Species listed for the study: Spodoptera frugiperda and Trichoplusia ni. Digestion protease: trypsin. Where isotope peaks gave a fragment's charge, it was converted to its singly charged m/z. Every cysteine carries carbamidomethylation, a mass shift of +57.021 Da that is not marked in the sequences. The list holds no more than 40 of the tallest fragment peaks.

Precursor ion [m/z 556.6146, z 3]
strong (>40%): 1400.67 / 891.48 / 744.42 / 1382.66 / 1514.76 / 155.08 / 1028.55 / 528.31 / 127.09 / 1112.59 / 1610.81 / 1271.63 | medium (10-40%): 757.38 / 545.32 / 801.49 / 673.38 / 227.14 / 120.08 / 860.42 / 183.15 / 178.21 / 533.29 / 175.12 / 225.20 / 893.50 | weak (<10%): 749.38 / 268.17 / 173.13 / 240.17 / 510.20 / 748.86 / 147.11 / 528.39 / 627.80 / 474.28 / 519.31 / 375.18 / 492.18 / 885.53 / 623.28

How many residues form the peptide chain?
Length: 14 residues.

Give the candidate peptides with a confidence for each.
GPIENEHFAQAWLR
Assignment confidence: 0.99

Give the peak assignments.
imm(F): 120.08
a2: 127.09
b2: 155.08
y1: 175.12
a3: 240.17
b3: 268.17
y3: 474.28
int. ENEH: 510.20
y4: 545.32
y10-NH3(2+): 627.80
y5: 673.38
y6: 744.42
y12-NH3(2+): 748.86
y12(2+): 757.38
y7: 891.48
y8: 1028.55
y10: 1271.63
y11-H2O: 1382.66
y11: 1400.67
y13: 1610.81

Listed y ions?
y1, y3, y4, y5, y6, y7, y8, y10, y11, y12 and y13.

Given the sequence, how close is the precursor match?
The calculated value is m/z 556.6145, and the resulting error is +0.2 ppm.